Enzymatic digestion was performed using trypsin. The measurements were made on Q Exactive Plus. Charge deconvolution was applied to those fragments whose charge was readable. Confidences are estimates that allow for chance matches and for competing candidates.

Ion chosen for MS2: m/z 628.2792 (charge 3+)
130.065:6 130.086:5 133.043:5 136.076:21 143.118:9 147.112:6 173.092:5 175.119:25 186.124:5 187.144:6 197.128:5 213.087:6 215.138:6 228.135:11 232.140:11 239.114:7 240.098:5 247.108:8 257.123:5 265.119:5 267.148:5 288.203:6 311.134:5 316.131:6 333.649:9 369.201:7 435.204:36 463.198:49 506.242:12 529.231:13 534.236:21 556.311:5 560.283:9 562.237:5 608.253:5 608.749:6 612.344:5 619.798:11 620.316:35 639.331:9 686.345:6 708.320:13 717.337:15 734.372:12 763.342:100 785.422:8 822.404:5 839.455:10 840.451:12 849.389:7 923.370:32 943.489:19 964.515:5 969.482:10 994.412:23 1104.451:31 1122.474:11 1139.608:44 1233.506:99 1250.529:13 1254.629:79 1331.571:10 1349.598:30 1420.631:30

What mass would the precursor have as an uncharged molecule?
1881.816 Da, which is the difference m/z − 1.00728 multiplied by 3.

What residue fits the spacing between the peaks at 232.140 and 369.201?
The residue matching the gap of 137.061 is histidine (H), residue mass 137.059.

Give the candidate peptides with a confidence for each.
(-17.03)-QGFFAVQQAC(+57.02)PHC(+57.02)HGR
Match probability: 99%

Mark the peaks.
175.119 y1, 232.140 y2, 369.201 y3, 529.231 y4, 265.119 y4++, 333.649 y5++, 763.342 y6, 923.370 y7, 994.412 y8, 1122.474 y9, 1250.529 y10, 1349.598 y11, 1420.631 y12, 316.131 b3, 463.198 b4, 534.236 b5, 1233.506 y10-NH3, 435.204 a4, 506.242 a5, 228.135 VQ internal, 257.123 QQ internal, 133.043 Imm-C(cam)

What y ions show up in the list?
y1, y2, y3, y4, y5, y6, y7, y8, y9, y10, y11 and y12.

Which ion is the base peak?
Peak m/z 763.342 -> y6: the last 6 residues (PHCHGR), charge 1+.

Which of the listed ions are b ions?
b3, b4 and b5.

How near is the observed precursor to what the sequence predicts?
The calculated m/z comes out at 628.2790, for an error of +0.3 ppm.